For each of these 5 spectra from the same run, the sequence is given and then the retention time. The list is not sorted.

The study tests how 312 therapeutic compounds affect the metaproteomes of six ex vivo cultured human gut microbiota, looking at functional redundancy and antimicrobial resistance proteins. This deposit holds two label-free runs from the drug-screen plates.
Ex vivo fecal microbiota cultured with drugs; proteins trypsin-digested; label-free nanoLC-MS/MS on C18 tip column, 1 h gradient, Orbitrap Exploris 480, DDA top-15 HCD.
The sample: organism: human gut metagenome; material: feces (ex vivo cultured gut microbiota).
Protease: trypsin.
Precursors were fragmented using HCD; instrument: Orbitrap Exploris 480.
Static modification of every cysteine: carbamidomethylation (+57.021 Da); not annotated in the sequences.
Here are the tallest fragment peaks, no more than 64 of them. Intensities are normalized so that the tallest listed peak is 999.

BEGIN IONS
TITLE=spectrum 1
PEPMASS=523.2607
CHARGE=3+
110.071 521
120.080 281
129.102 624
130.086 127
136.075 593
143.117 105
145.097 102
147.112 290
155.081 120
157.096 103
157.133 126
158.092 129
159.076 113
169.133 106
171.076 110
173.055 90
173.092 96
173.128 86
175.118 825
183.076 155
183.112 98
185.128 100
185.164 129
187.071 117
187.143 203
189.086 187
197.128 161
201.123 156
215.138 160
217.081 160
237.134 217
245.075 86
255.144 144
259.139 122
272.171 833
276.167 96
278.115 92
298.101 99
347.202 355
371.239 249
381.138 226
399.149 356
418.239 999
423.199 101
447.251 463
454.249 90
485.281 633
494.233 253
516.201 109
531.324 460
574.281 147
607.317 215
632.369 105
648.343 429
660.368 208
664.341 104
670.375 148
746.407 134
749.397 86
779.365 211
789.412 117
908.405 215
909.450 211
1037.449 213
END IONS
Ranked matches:
  VHGEALGDEEIAATR (prob. 99%)
Identified fragments: {"y4": 418.24, "y1": 175.12, "immonium H": 110.07, "y5": 531.32, "y3": 347.20, "b5": 494.23, "b2": 237.13, "b6": 607.32, "b9": 908.41, "b10": 1037.45, "b8": 779.37, "y6": 660.37, "y1-NH3": 158.09, "y2-NH3": 259.14, "y7": 789.41, "b7": 664.34, "b4": 423.20, "y2": 276.17}
RT: 21.6 min

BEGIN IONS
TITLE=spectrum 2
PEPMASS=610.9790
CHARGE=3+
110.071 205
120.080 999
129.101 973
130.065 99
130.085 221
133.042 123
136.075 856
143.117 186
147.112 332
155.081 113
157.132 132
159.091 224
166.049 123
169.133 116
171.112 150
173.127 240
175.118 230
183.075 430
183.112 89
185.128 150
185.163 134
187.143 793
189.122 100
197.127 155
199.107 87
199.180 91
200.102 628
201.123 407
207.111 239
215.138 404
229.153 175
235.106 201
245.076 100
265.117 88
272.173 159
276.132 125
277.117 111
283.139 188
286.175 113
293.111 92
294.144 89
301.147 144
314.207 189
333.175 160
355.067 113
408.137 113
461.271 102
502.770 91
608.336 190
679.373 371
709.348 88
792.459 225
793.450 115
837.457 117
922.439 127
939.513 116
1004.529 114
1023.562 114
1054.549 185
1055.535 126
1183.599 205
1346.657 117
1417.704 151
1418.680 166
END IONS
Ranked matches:
  AQTIAYEDFIAFKGEK (prob. 99%)
Identified fragments: {"immonium F": 120.08, "y1-H2O": 129.10, "immonium Y": 136.08, "internal-TI-CO": 187.14, "b2": 200.10, "b2-NH3": 183.08, "internal-TI": 215.14, "y6": 679.37, "y1": 147.11, "internal-AY-CO": 207.11, "y7": 792.46, "y1-NH3": 130.09, "y10": 1183.60, "internal-AY": 235.11, "y5": 608.34, "b3-H2O": 283.14, "y9": 1054.55, "y3": 333.18, "internal-TI-H2O": 197.13, "y12": 1417.70, "internal-IA": 185.13, "b3": 301.15, "internal-IA-CO": 157.13, "y11": 1346.66, "y8": 939.51, "internal-YED": 408.14, "internal-TIA": 286.18, "y4": 461.27, "internal-ED": 245.08, "y2-NH3++": 130.07, "internal-YE": 293.11, "y12++": 709.35, "internal-YE-CO": 265.12}
RT: 41.0 min

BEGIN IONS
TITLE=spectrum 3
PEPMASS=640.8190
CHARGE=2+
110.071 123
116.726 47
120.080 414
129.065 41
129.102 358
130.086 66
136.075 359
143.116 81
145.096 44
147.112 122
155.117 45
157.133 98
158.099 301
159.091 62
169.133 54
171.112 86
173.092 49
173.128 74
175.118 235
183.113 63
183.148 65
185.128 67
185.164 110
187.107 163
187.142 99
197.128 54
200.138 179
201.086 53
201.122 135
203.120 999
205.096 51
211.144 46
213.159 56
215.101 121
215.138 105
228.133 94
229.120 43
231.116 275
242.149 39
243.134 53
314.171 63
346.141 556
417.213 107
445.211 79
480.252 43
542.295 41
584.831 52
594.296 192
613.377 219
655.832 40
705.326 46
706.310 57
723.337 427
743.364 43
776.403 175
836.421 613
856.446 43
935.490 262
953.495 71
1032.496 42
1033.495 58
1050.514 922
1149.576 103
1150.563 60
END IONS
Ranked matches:
  MVDVIENSFAR (prob. 99%)
Identified fragments: {"a2": 203.12, "y9": 1050.51, "y7": 836.42, "b3": 346.14, "y6": 723.34, "immonium F": 120.08, "b2": 231.12, "y8": 935.49, "y1": 175.12, "y5": 594.30, "internal-VD-CO": 187.11, "internal-VD": 215.10, "internal-VI-CO": 185.16, "a4": 417.21, "internal-IE-CO": 215.14, "y10": 1149.58, "b4": 445.21, "internal-VDV": 314.17, "y9-NH3": 1033.50, "y6-NH3": 706.31, "internal-VI": 213.16, "internal-IE": 243.13, "y6-H2O": 705.33, "y4": 480.25, "y9-H2O": 1032.50}
RT: 34.9 min

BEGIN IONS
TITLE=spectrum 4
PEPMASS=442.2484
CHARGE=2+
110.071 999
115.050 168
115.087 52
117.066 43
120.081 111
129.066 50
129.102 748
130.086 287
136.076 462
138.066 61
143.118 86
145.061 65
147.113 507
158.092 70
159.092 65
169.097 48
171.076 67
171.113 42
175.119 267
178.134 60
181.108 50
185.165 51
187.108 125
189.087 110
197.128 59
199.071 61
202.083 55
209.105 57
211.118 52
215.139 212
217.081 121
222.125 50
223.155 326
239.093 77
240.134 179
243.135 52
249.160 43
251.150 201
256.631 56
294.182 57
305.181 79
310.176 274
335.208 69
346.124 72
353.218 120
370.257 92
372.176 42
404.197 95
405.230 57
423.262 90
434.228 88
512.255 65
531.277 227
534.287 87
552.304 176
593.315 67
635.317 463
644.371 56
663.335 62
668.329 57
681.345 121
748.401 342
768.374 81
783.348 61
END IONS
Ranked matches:
  [-17.0265]-QKLPEGTK (prob. 99%)
Identified fragments: {"y1-H2O": 129.10, "y1": 147.11, "y1-NH3": 130.09, "y5": 531.28, "b2": 240.13, "b3": 353.22, "y4": 434.23, "y3": 305.18, "b3-H2O": 335.21, "y4-NH3++": 209.11, "b2-H2O": 222.13}
RT: 13.0 min

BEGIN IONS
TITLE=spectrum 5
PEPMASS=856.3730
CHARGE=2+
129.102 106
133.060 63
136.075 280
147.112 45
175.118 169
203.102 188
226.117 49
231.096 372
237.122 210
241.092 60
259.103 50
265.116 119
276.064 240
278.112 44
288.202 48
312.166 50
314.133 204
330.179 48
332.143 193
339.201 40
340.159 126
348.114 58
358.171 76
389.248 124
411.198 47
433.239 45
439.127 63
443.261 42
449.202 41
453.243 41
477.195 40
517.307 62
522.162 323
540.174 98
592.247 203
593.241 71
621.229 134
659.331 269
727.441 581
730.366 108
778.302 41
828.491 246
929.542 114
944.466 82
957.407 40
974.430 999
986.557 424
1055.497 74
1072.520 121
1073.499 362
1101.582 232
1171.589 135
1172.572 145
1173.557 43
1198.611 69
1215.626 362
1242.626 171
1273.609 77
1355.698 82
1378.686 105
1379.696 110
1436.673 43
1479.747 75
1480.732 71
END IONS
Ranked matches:
  DCYTVVPVADGECAR (prob. 99%)
Identified fragments: {"y9": 974.43, "y10": 1073.50, "b4-H2O": 522.16, "immonium Y": 136.08, "b2": 276.06, "y5": 592.25, "y1": 175.12, "y11": 1172.57, "b5-H2O": 621.23, "b4": 540.17, "y12": 1273.61, "y10-H2O": 1055.50, "b3": 439.13, "y13": 1436.67, "y7": 778.30, "y9-NH3": 957.41}
Likely co-fragmented peptide: TETYNDGTTPLQTIR/2 at m/z 855.42, with b2 231.10, y2 288.20, b3 332.14, y3 389.25, y4 517.31, y6 727.44, y7 828.49, y8 929.54, y9 986.56, y10 1101.58, y11 1215.63, y12 1378.69
RT: 27.8 min